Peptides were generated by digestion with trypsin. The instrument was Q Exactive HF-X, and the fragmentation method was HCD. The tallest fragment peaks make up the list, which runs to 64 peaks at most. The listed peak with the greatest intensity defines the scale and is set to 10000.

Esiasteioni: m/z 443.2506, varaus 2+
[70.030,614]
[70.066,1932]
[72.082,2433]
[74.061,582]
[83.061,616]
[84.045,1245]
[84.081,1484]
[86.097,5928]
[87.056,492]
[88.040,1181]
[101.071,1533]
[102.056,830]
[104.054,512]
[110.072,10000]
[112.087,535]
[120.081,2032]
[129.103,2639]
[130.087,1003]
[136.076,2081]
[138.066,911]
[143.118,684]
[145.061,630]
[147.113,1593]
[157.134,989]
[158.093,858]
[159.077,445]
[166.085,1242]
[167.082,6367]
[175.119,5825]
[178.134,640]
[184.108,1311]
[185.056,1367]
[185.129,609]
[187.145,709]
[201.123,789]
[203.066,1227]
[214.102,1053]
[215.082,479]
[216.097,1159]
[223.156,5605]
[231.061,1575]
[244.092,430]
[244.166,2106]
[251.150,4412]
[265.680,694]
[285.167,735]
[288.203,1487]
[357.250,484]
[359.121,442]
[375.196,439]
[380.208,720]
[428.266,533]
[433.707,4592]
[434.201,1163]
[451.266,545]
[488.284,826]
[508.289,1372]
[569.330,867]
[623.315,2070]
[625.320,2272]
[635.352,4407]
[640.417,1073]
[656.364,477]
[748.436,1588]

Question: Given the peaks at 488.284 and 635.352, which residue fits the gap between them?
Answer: Taking the difference yields 147.068, in agreement with phenylalanine (F), residue mass 147.068.

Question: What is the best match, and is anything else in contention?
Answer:
  HLFLAER (99%)

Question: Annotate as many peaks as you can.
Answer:
imm. E-H2O	84.045
imm. L/I	86.097
imm. E	102.056
imm. H	110.072
imm. R-NH3	112.087
imm. F	120.081
y1-NH3	158.093
y1	175.119
a2	223.156
b2	251.150
y3	375.196
b3-H2O	380.208
y4	488.284
y5	635.352
y6	748.436

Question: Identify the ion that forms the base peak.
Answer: It is imm. H at m/z 110.072: the immonium ion of histidine.

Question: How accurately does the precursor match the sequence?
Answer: -0.2 ppm, based on a calculated m/z of 443.2507.